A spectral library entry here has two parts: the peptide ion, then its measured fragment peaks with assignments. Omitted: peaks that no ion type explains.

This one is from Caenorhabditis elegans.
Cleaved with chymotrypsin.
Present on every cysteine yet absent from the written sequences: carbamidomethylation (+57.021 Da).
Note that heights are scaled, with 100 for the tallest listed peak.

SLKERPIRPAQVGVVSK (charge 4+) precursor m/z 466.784
BEGIN PEAKS
- 173.13 (83) <a2>
- 201.12 (8) <b2>
- 216.13 (15) <y2-H2O>
- 234.15 (42) <y2>
- 333.21 (9) <y3>
- 489.30 (12) <y5>
- 688.41 (4) <b12^2>
- 1248.76 (19) <a11>
- 1276.75 (34) <b11>
- 1375.82 (9) <b12>
- 1432.84 (100) <b13>
- 1503.91 (86) <a14>
- 1513.91 (24) <b14-H2O>
- 1531.91 (42) <b14>
- 1535.91 (10) <y14>
- 1602.98 (14) <a15>
- 1630.98 (9) <b15>
- 1646.98 (7) <y15-NH3>
- 1664.00 (56) <y15>
- 1777.09 (12) <y16>
END PEAKS
Confidence: very high

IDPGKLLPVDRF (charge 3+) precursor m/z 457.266
BEGIN PEAKS
- 120.08 (7) <imm(F)>
- 155.08 (4) <internal PG>
- 166.09 (4) <y1>
- 169.13 (7) <internal PV-CO>
- 186.12 (12) <internal GK>
- 197.13 (3) <internal PV>
- 199.18 (7) <internal LL-CO>
- 201.12 (18) <a2>
- 227.18 (8) <internal LL>
- 229.12 (17) <b2>
- 283.18 (20) <internal PGK>
- 299.21 (3) <internal GKL>
- 305.16 (2) <y2-NH3>
- 322.19 (16) <y2>
- 355.27 (2) <internal KLL>
- 396.26 (31) <internal PGKL>
- 412.29 (2) <internal GKLL>
- 437.22 (9) <y3>
- 468.26 (3) <internal PVDR>
- 509.35 (13) <internal PGKLL>
- 511.29 (2) <b5>
- 536.28 (16) <y4>
- 616.31 (7) <y5-NH3>
- 633.34 (100) <y5>
- 729.40 (2) <y6-NH3>
- 746.42 (34) <y6>
- 859.50 (31) <y7>
- 987.60 (3) <y8>
- 1044.62 (10) <y9>
- 1141.67 (4) <y10>
END PEAKS
Confidence: very high

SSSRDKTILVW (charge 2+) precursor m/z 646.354
BEGIN PEAKS
- 147.08 (5) <a2>
- 159.09 (6) <imm(W)>
- 175.07 (5) <b2>
- 205.10 (35) <y1>
- 304.17 (20) <y2>
- 418.21 (4) <b4>
- 533.23 (12) <b5>
- 661.33 (17) <b6>
- 734.38 (5) <a7>
- 744.37 (22) <b7-H2O>
- 762.38 (23) <b7>
- 847.47 (51) <a8>
- 857.45 (25) <b8-H2O>
- 875.46 (44) <b8>
- 960.55 (100) <a9>
- 970.53 (8) <b9-H2O>
- 988.54 (47) <b9>
- 1059.62 (54) <a10>
- 1087.61 (16) <b10>
END PEAKS
Confidence: very high

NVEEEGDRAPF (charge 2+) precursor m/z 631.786
BEGIN PEAKS
- 141.10 (11) <internal AP-CO>
- 169.10 (17) <internal AP>
- 186.12 (100) <a2>
- 197.09 (5) <b2-NH3>
- 201.12 (3) <internal VE-CO>
- 214.12 (35) <b2>
- 229.12 (6) <internal VE>
- 231.10 (4) <internal EE-CO>
- 241.08 (9) <internal EE-H2O>
- 259.09 (5) <internal EE>
- 263.14 (22) <y2>
- 325.15 (2) <b3-H2O>
- 326.14 (3) <b3-NH3>
- 329.16 (3) <internal GDR>
- 334.18 (5) <y3>
- 343.16 (12) <b3>
- 400.19 (2) <internal GDRA>
- 458.20 (3) <internal EGDR>
- 472.21 (2) <b4>
- 473.25 (2) <y4-NH3>
- 490.28 (36) <y4>
- 587.29 (10) <y5-H2O>
- 605.31 (14) <y5>
- 662.33 (49) <y6>
- 773.36 (9) <y7-H2O>
- 791.37 (37) <y7>
- 902.40 (11) <y8-H2O>
- 920.41 (41) <y8>
- 929.40 (4) <b8>
- 1031.44 (17) <y9-H2O>
- 1049.45 (65) <y9>
END PEAKS
Confidence: very high

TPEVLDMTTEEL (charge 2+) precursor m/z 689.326
BEGIN PEAKS
- 132.10 (44) <y1>
- 171.11 (9) <a2>
- 185.09 (11) <internal TT-H2O>
- 199.11 (22) <b2>
- 203.10 (11) <internal TT>
- 213.09 (14) <internal TE-H2O>
- 227.10 (26) <internal PE>
- 229.12 (6) <internal EV>
- 231.10 (29) <internal TE>
- 241.08 (25) <internal EE-H2O>
- 243.13 (96) <y2-H2O>
- 259.09 (24) <internal EE>
- 261.14 (8) <y2>
- 310.14 (10) <b3-H2O>
- 326.17 (41) <internal PEV>
- 328.15 (47) <b3>
- 328.19 (5) <internal VLD>
- 360.14 (10) <internal TEE>
- 372.18 (6) <y3-H2O>
- 399.22 (14) <a4>
- 409.21 (7) <b4-H2O>
- 427.22 (46) <b4>
- 439.26 (16) <internal PEVL>
- 512.31 (9) <a5>
- 522.29 (10) <b5-H2O>
- 540.30 (21) <b5>
- 554.28 (36) <internal PEVLD>
- 637.32 (11) <b6-H2O>
- 655.33 (100) <b6>
- 685.32 (8) <internal PEVLDM>
- 758.38 (4) <a7>
- 768.36 (20) <b7-H2O>
- 786.37 (30) <b7>
- 869.41 (42) <b8-H2O>
- 887.42 (9) <b8>
- 970.46 (12) <b9-H2O>
- 1099.50 (6) <b10-H2O>
END PEAKS
Confidence: very high